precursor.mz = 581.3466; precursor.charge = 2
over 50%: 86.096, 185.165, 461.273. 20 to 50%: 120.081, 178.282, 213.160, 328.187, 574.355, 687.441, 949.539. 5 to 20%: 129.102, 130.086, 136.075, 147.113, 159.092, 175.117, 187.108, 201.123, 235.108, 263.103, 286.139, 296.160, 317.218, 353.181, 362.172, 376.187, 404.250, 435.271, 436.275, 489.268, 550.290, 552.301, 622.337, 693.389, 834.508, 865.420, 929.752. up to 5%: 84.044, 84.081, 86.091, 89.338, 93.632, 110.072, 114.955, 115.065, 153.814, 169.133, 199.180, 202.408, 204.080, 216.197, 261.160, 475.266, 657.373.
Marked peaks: y1 = 147.113, y3 = 317.218, y4 = 404.250, y5 = 461.273, y6 = 574.355, y7 = 687.441, y8 = 834.508, y9 = 949.539, b2 = 213.160, b3 = 328.187, y1-18 = 129.102, y1-17 = 130.086, a2 = 185.165, internal DF-28 = 235.108, internal FL = 261.160, internal DF = 263.103, internal VDF = 362.172, internal DFL = 376.187, internal DFLI = 489.268, imm K-17 = 84.081, imm L/I = 86.096, imm F = 120.081
Leading candidate: LVDFLIGSGLK (0.99)
Modifications: none
Chemical formula: C55H92N12O15
Theoretical neutral mass: 1160.6805 Da
Precursor mass error: -1.6 ppm
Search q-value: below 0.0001
Precursor neutral mass: 1160.679 Da
Specificity: one end was not made by the enzyme
Order taken from the database: L1-V2, G9-L10

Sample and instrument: Sample from Homo sapiens. Conditions of this sample: material: conditioned medium; strain: follower subpopulation. Proteins were digested with trypsin. Spectra were recorded on Thermo Orbitrap Fusion Lumos Tribrid using HCD fragmentation.